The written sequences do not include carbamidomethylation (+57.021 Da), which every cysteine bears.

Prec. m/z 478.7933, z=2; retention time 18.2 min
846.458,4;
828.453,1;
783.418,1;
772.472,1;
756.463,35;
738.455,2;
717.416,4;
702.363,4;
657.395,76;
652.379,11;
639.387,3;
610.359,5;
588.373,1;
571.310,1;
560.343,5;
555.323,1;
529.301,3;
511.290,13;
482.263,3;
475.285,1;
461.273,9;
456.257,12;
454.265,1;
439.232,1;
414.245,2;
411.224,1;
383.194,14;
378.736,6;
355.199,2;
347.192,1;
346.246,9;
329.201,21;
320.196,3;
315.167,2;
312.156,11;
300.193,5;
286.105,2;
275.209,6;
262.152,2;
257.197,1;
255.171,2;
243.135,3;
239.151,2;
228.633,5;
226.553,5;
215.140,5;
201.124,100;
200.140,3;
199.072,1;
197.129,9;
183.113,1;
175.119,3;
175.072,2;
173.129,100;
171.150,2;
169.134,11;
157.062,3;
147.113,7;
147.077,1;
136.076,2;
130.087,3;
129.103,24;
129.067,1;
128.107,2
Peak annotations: y1 at 147.113, y2 at 275.209, y3 at 346.246, y4 at 461.273, y5 at 560.343, y6 at 657.395, y6^2 at 329.201, y7 at 756.463, y7^2 at 378.736, b2 at 201.124, b3 at 300.193, y1-H2O at 129.103, y1-NH3 at 130.087, y2-H2O at 257.197, y6-H2O at 639.387, y6-H2O^2 at 320.196, y7-H2O at 738.455, b2-H2O at 183.113, a2 at 173.129, internal-VP-CO at 169.134, internal-VP at 197.129, internal-AK at 200.140, internal-PVD at 312.156, internal-DAK at 315.167, internal-PVDA at 383.194, internal-VPVD at 411.224, internal-PVDAK at 511.290
Proposed peptide: TVVPVDAKK (99%)
Molecular formula: C43H77N11O13; Precursor error: +1.9 ppm; Explained intensity: 82%; Backbone bonds with an ion: 7 of 8; Protein's organism: Fervidobacterium pennivorans; Observed mass: 955.572 Da; Peptide ends: one end was not made by the enzyme; Order not fixed by the main ion series: T1-V2

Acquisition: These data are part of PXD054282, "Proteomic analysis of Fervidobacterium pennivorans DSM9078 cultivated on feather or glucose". The sample comes from Fervidobacterium pennivorans DSM 9078. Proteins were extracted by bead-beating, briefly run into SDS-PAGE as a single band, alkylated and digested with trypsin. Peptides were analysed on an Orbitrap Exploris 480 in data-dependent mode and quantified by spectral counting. Experimental condition: strain: DSM 9078; genome: CP003260. Proteins were subjected to digestion with trypsin. The data come from Orbitrap Exploris 480.